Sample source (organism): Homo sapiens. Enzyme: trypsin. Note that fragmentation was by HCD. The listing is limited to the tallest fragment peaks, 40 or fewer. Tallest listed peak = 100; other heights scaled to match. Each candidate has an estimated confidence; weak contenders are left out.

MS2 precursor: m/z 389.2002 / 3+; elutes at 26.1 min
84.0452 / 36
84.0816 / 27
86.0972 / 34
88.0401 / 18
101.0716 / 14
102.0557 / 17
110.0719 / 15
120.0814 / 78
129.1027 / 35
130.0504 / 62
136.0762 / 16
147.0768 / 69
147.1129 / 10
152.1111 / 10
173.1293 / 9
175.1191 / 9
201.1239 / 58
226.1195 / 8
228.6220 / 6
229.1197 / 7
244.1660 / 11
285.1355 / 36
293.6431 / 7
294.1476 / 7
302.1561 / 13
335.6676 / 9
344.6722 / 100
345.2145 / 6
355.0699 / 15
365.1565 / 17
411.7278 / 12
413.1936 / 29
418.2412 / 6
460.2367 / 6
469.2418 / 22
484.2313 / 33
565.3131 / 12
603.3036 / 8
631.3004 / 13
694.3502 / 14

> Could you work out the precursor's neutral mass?
The value is 1164.579 Da, the product of (m/z − 1.00728) and 3.

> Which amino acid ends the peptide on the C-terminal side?
It is lysine (K).

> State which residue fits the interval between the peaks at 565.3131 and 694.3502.
gap=129.0371; residue=glutamate (E); residue mass=129.0426

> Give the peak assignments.
y1 (147.1129), y2^2 (152.1111), y3 (418.2412), y4 (565.3131), y5 (694.3502), y6^2 (411.7278), y7^2 (469.2418), b2 (229.1197), y1-H2O (129.1027), y7-H2O^2 (460.2367), a1 (88.0401), a2 (201.1239), imm(E-H2O) (84.0452), imm(K-NH3) (84.0816), imm(L/I) (86.0972), imm(E) (102.0557), imm(F) (120.0814)

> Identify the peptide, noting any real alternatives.
DLDKEFDRK - 0.99

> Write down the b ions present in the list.
b2.

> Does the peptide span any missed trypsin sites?
2: after K4 and R8.